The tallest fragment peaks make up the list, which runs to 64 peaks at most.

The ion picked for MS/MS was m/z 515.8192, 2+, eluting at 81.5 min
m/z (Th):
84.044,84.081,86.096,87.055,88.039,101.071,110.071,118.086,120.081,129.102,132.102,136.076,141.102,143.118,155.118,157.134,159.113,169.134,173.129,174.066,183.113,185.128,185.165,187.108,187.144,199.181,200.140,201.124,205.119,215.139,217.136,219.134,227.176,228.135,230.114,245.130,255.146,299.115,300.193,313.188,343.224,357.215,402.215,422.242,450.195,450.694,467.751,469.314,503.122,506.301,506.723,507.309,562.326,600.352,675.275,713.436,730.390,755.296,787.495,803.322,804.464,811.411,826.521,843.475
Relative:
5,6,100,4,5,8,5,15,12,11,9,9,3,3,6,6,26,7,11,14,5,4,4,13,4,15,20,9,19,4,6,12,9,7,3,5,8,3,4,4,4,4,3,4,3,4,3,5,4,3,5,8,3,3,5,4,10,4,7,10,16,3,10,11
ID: LLKNPFLSV
Confidence: high, 99%
Modifications: none
Monoisotopic mass: 1029.6223 Da
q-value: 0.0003
Protein match: ATP-dependent zinc metalloprotease YME1L1 (YME1L1, Q96TA2)
Residues: 308-316
Observed mass: 1029.624 Da
Fragment matches: immonium K-NH3 84.08 | immonium L/I 86.10 | immonium N 87.06 | y1 118.09 | immonium F 120.08 | int(LS-CO) 173.13 | int(LS-H2O) 183.11 | y2-H2O 187.11 | a2 199.18 | int(LS) 201.12 | y2 205.12 | int(PF-CO) 217.14 | b2 227.18 | int(PF) 245.13 | y3-H2O 300.19 | b4 469.31 | parent-NH3^2 507.31 | y5 562.33 | b6 713.44 | y7 804.46 | b7 826.52

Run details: This one is from Homo sapiens. Conditions of this sample: run type: fraction series; strain: SK-N-MC expressing HLA-A*02:01; material: cells; health: Ewing sarcoma; treatment: interferon gamma; dose: 100 IU/mL; time: 24 h; extract: HLA class I peptides (bb7.2 immunoprecipitation); fraction: 2. No protease step here; the peptides were measured undigested. Instrument: Orbitrap Fusion (fragmentation by HCD).